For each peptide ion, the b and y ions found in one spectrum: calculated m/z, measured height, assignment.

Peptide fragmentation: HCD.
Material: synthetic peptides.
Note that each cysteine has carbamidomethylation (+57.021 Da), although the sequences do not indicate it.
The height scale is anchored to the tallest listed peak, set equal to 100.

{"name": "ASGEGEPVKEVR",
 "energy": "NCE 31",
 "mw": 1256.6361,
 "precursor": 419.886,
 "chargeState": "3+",
 "mz_values": [159.076,175.119,274.187,345.140,364.227,403.230,457.259,521.780,531.325,550.291,593.807,630.393,727.446,913.510],
 "intensity_values": [41.50,14.31,34.11,10.99,73.34,7.58,44.75,19.08,17.74,100.00,79.69,5.83,92.24,14.62],
 "annotation": ["b2","y1","y2","b4","y6 2+","y3","y8 2+","y9 2+","y4","y10 2+","y11 2+","y5","y6","y8"]}

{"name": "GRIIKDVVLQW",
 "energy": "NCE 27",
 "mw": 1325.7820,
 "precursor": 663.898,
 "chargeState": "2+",
 "mz_values": [205.097,333.156,391.748,440.298,441.282,446.240,497.824,561.853,568.393,683.420,782.488,881.557,994.641,1122.699],
 "intensity_values": [15.11,38.09,8.09,18.19,8.71,12.56,15.12,62.01,8.86,23.78,21.42,71.04,100.00,19.21],
 "annotation": ["y1","y2","b7 2+","b4","b8 2+","y3","b9 2+","b10 2+","b5","b6","b7","b8","b9","b10"]}

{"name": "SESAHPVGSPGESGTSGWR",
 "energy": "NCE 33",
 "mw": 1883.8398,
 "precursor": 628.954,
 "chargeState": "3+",
 "mz_values": [175.119,217.082,303.653,304.114,361.198,375.151,375.680,383.180,418.220,426.696,475.222,503.733,505.252,512.210,517.239,560.755,568.254,606.299,609.263,611.770,663.321,687.326,708.331,750.353,755.855,765.353,834.890,852.385,879.396,936.417,1006.459,1033.470,1120.502,1135.501,1177.523,1222.533,1276.592,1373.644],
 "intensity_values": [10.92,18.15,1.96,2.11,4.65,0.54,0.65,0.99,22.99,2.09,2.43,4.28,43.80,48.93,31.86,0.66,2.58,29.81,4.79,0.80,73.14,3.74,13.66,100.00,1.72,13.27,4.28,54.93,17.77,40.11,23.83,9.17,0.79,10.97,3.42,0.90,0.79,5.00],
 "annotation": ["y1","b2","y5 2+","b3","y2","b4","y7 2+","b8 2+","y3","b9 2+","b10 2+","b11 2+","y4","b5","y10 2+","y11 2+","b12 2+","y5","b6","b13 2+","y6","y14 2+","b7","y7","y15 2+","b8","y17 2+","b9","y8","y9","b11","y10","y11","b12","y12","b13","y13","y14"]}

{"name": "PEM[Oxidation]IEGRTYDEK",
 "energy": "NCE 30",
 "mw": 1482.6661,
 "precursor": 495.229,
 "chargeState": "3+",
 "mz_values": [147.113,227.103,276.155,374.138,434.712,555.775,604.766,629.293,669.288,693.814],
 "intensity_values": [100.00,62.84,80.13,15.01,17.99,14.87,70.70,41.06,25.20,48.44],
 "annotation": ["y1","b2","y2","b3","y7 2+","y9 2+","b10 2+","y10 2+","b11 2+","y11 2+"]}

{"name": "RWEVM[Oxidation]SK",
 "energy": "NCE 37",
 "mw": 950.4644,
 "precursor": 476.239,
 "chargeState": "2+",
 "mz_values": [147.113,234.145,343.188,472.230,571.299,718.334],
 "intensity_values": [100.00,47.90,10.35,41.38,44.36,8.44],
 "annotation": ["y1","y2","b2","b3","b4","b5"]}

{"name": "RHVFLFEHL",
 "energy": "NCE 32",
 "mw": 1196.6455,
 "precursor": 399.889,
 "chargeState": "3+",
 "mz_values": [132.102,147.587,197.121,269.161,270.656,294.167,327.198,393.236,398.203,540.304,545.272,653.388,658.356,800.457,805.424,929.499],
 "intensity_values": [5.63,15.45,7.67,75.78,9.76,100.00,4.40,77.78,15.11,39.14,26.98,21.92,13.43,7.39,3.65,5.79],
 "annotation": ["y1","b2 2+","b3 2+","y2","b4 2+","b2","b5 2+","b3","y3","b4","y4","b5","y5","b6","y6","b7"]}